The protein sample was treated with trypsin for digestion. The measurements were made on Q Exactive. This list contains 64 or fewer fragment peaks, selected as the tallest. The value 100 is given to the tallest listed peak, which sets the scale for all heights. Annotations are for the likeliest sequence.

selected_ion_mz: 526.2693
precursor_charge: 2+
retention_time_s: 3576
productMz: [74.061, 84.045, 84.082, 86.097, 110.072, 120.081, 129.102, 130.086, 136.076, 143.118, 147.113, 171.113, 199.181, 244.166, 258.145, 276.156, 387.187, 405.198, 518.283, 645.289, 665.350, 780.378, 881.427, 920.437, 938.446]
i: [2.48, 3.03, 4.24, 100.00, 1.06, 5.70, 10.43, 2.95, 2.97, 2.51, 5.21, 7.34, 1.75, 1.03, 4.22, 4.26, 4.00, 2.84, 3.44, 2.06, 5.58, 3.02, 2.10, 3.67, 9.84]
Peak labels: imm(T) = 74.061, imm(E-H2O) = 84.045, imm(K-NH3) = 84.082, imm(L/I) = 86.097, imm(F) = 120.081, y1-H2O = 129.102, y1-NH3 = 130.086, a2 = 143.118, y1 = 147.113, b2 = 171.113, a3 = 244.166, y2-H2O = 258.145, y2 = 276.156, b4 = 387.187, y3 = 405.198, y4 = 518.283, y5 = 665.350, y6 = 780.378, y7 = 881.427, y8-H2O = 920.437, y8 = 938.446
Matches:
1. IGTDFLEEK - secure
Modifications: none
Molecular formula: C47H74N10O17
Calculated mass: 1050.5233 Da
Precursor mass error: +0.7 ppm
Cleavages seen: 8 of 8
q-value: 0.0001
Precursor neutral mass: 1050.524 Da